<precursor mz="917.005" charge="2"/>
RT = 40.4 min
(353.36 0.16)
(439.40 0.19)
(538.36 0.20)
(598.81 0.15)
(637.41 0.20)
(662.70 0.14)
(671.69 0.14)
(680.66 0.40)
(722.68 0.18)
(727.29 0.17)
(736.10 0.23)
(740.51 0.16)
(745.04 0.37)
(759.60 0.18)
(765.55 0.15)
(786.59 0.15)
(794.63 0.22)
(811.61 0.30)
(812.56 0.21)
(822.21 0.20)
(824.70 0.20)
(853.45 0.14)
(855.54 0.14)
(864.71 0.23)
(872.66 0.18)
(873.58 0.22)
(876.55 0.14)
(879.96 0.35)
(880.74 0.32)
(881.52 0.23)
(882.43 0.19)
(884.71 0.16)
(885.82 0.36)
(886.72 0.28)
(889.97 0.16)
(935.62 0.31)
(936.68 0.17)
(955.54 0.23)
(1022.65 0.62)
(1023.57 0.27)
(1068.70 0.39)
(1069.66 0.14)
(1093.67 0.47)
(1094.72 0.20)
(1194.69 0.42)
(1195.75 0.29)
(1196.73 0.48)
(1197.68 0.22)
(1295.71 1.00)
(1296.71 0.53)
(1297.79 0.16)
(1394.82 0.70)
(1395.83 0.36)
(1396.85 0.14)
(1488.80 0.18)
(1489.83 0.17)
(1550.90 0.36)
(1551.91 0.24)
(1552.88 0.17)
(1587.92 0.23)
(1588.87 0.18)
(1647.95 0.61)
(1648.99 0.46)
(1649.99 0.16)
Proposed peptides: {"K(+57.02)PGVVTTASGLQYEVVK": "45%", "(+57.02)-KPGVVTTASGLQYEVVK": "40%"}
Same sequence; the site is what is uncertain.
Observed mass: 1831.995 Da
Interpreted peaks for the first candidate:
637.41  y(5)
765.55  y(6)
935.62  y(8)
1022.65  y(9)
1093.67  y(10)
1194.69  y(11)
1295.71  y(12)
1394.82  y(13)
1550.90  y(15)
1647.95  y(16)
824.70  y(16)++
439.40  b(4)
538.36  b(5)
740.51  b(7)
811.61  b(8)
955.54  b(10)
1068.70  b(11)
1196.73  b(12)
680.66  b(13)++
1488.80  b(14)
745.04  b(14)++
1587.92  b(15)
794.63  b(15)++ or b(8)-NH3
936.68  y(8) isotope
1023.57  y(9) isotope
1069.66  b(11) isotope
1094.72  y(10) isotope
1195.75  y(11) isotope
1197.68  b(12) isotope
1296.71  y(12) isotope
1395.83  y(13) isotope
1489.83  b(14) isotope
1551.91  y(15) isotope
1588.87  b(15) isotope
1648.99  y(16) isotope

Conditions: The sample analysed here came from Pseudomonas putida KT2440. Sample details: strain: KT2440; material: PHA granules; medium: M63 nitrogen-limited minimal medium with 15 mM sodium octanoate; time: 24 hours; extract: sucrose gradient granule isolation. Digest: trypsin. The peptide ions were fragmented by CID; the mass spectrometer was LTQ Orbitrap Velos. MS2 resolution: low (0.5 m/z tolerance).